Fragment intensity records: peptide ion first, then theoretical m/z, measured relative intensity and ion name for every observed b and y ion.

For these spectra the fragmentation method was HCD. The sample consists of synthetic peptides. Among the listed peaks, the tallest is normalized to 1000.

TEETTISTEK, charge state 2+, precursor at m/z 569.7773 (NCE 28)
147.113 <46> = y1
231.098 <779> = b2
276.155 <28> = y2
339.687 <16> = y6^2
360.140 <131> = b3
377.203 <69> = y3
461.188 <54> = b4
464.235 <229> = y4
519.253 <36> = y9^2
562.235 <17> = b5
577.319 <127> = y5
675.320 <19> = b6
678.367 <227> = y6
779.415 <430> = y7
908.457 <1000> = y8
1037.500 <67> = y9

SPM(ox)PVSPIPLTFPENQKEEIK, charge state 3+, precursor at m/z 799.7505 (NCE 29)
147.113 <137> = y1
185.092 <98> = b2
260.197 <123> = y2
332.127 <110> = b3
509.264 <39> = y8^2
518.282 <56> = y4
528.249 <130> = b5
557.791 <513> = y9^2
615.281 <115> = b6
631.325 <175> = y10^2
646.377 <29> = y5
681.849 <113> = y11^2
738.391 <128> = y12^2
774.436 <61> = y6
786.917 <765> = y13^2
825.417 <590> = b8
888.479 <89> = y7
891.985 <239> = y15^2
935.501 <274> = y16^2
985.036 <46> = y17^2
1017.521 <93> = y8
1033.562 <607> = y18^2
1035.554 <81> = b10
1107.080 <41> = y19^2
1114.574 <1000> = y9
1136.602 <42> = b11
1261.642 <245> = y10
1362.690 <171> = y11
1475.774 <33> = y12
1572.827 <297> = y13

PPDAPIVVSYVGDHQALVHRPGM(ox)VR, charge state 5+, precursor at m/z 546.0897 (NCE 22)
381.177 <91> = b4
434.732 <9> = y7^2
478.230 <57> = b5
484.266 <12> = y8^2
511.269 <52> = y13^3
530.276 <246> = y14^3
540.808 <12> = y9^2
563.298 <329> = y15^3
576.327 <12> = y10^2
591.314 <461> = b6
617.653 <356> = y16^3
646.664 <1000> = y17^3
679.686 <633> = y18^3
690.382 <406> = b7
712.709 <127> = y19^3
789.451 <45> = b8
794.910 <30> = y14^2
876.483 <14> = b9
1039.546 <12> = b10

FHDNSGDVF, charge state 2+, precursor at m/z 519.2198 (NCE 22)
166.086 <795> = y1
265.155 <100> = y2
285.135 <15> = b2
329.633 <7> = b6^2
387.146 <110> = b7^2
400.162 <8> = b3
436.680 <108> = b8^2
514.204 <10> = b4
601.237 <13> = b5
658.258 <19> = b6
773.285 <688> = b7
872.353 <1000> = b8

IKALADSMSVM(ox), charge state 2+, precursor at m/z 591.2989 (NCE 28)
166.053 <1000> = y1
242.186 <69> = b2
265.122 <243> = y2
313.223 <43> = b3
352.154 <101> = y3
426.307 <30> = b4
459.242 <16> = b9^2
483.194 <32> = y4
497.345 <41> = b5
570.226 <26> = y5
612.372 <61> = b6
685.253 <10> = y6
699.404 <33> = b7
756.290 <18> = y7
830.444 <85> = b8
869.374 <10> = y8
917.476 <133> = b9
940.411 <11> = y9
1016.544 <168> = b10
1068.506 <17> = y10

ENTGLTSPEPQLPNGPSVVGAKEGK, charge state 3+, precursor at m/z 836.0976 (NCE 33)
147.113 <110> = y1
204.134 <233> = y2
244.093 <413> = b2
333.177 <210> = y3
345.140 <139> = b3
402.162 <152> = b4
461.272 <269> = y4
486.280 <145> = y10^2
514.790 <199> = y11^2
515.246 <139> = b5
532.309 <94> = y5
589.330 <707> = y6
616.294 <110> = b6
620.338 <426> = y13^2
676.880 <151> = y14^2
688.399 <565> = y7
703.326 <111> = b7
787.467 <110> = y8
789.436 <553> = y16^2
874.499 <80> = y9
902.484 <260> = y18^2
929.421 <135> = b9
946.000 <130> = y19^2
971.552 <323> = y10
996.523 <88> = y20^2
1028.573 <841> = y11
1142.616 <74> = y12
1154.532 <85> = b11
1239.669 <1000> = y13
1352.753 <107> = y14
1577.865 <147> = y16

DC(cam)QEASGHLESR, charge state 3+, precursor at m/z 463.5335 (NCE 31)
175.119 <132> = y1
252.642 <5> = y4^2
262.151 <756> = y2
276.065 <500> = b2
321.172 <531> = y5^2
349.683 <371> = y6^2
391.194 <634> = y3
393.199 <852> = y7^2
404.123 <70> = b3
428.717 <890> = y8^2
493.239 <515> = y9^2
504.278 <1000> = y4
533.166 <36> = b4
557.268 <110> = y10^2
637.283 <6> = y11^2
641.337 <266> = y5
698.358 <361> = y6
785.390 <405> = y7
856.427 <396> = y8
985.470 <59> = y9

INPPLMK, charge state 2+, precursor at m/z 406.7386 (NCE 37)
147.113 <258> = y1
228.134 <154> = b2
244.649 <39> = y4^2
278.153 <556> = y2
293.175 <109> = y5^2
391.237 <158> = y3
422.240 <49> = b4
488.290 <817> = y4
585.343 <1000> = y5
699.386 <45> = y6

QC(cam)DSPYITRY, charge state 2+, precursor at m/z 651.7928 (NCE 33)
182.081 <24> = y1
289.096 <80> = b2
338.182 <95> = y2
358.192 <5> = y5^2
404.123 <30> = b3
406.719 <250> = y6^2
439.230 <416> = y3
450.235 <31> = y7^2
491.155 <25> = b4
552.314 <370> = y4
561.256 <313> = b9^2
587.763 <6> = y9^2
715.377 <288> = y5
751.272 <5> = b6
812.430 <1000> = y6
899.462 <408> = y7
1014.489 <383> = y8
1174.520 <74> = y9